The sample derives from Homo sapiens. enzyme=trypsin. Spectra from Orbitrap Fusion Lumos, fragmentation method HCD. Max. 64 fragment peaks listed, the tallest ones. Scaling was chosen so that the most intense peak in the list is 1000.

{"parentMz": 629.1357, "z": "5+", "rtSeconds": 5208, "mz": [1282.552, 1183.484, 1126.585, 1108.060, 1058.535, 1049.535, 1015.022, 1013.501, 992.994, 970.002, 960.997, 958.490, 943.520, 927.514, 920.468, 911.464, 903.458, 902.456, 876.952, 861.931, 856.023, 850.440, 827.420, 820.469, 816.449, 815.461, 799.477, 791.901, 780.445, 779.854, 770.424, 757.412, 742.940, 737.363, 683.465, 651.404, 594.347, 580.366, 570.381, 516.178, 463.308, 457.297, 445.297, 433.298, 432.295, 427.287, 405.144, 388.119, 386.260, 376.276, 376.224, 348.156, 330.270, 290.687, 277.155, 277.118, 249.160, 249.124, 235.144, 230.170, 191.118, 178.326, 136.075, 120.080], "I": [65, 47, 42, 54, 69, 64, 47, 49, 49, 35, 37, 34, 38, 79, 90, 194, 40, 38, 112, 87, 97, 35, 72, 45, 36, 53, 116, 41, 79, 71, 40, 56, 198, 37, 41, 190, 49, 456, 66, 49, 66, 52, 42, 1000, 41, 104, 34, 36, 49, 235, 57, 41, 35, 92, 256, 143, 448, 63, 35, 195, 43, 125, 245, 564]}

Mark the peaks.
120.080: F immonium
136.075: Y immonium
230.170: intact tag
249.124: internal-FE-CO
249.160: a2
277.118: internal-FE
277.155: b2
290.687: y3++
348.156: internal-FEA
376.224: b3
376.276: y1
427.287: internal-K[TMT6plex]S-H2O
433.298: y2
445.297: internal-K[TMT6plex]S
580.366: y3
651.404: y4
770.424: b7
779.854: b14++
780.445: y5
927.514: y6
1013.501: b9
1015.022: b16++
1049.535: b17-H2O++
1058.535: b17++
1126.585: b10

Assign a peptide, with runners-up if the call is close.
1. IYVASVHQDLSDDDIK[TMT6plex]SVFEAFGK[TMT6plex] (99%)